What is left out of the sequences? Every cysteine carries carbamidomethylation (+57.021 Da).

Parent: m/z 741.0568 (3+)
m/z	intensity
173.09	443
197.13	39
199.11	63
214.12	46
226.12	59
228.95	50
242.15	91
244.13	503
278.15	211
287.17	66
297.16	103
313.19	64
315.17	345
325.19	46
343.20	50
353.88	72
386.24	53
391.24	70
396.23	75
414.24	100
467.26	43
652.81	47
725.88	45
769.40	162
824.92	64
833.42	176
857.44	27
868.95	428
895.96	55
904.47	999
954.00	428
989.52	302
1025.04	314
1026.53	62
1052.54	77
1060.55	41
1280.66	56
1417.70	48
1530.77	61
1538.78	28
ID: TAAAVAAQSGILDRTMCLIMK
Conf.: 0.99
Chemical formula: C93H165N27O29S3 | Precursor mass error: +2.6 ppm | Matched intensity: 89% | Cleavages seen: 13 of 20 | Observed mass: 2220.149 Da | Order not shown by the fragments: G10-I11, L12-D13, R14-L18, M20-K21
Fragment matches:
mz,ion
173.09,b2
214.12,internal AAA
226.12,b3-H2O
242.15,internal AAV
244.13,b3
278.15,y2
287.17,a4
297.16,b4-H2O
313.19,internal AAAV
315.17,b4
386.24,a5
391.24,y3
396.23,b5-H2O
414.24,b5
467.26,b6-H2O
725.88,y12(2+)
769.40,y13(2+)
824.92,y14-NH3(2+)
833.42,y14(2+)
868.95,y15(2+)
904.47,y16(2+)
954.00,y17(2+)
989.52,y18(2+)
1025.04,y19(2+)
1052.54,y8
1060.55,y20(2+)
1280.66,y10

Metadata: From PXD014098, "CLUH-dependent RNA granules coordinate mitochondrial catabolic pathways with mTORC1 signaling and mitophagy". The sample was sourced from Mus musculus. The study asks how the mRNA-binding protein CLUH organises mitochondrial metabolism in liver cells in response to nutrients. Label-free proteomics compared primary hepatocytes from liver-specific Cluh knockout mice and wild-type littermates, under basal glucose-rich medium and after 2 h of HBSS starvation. Proteolytic enzyme: trypsin. For these measurements the instrument was Q Exactive and fragmentation was done by HCD.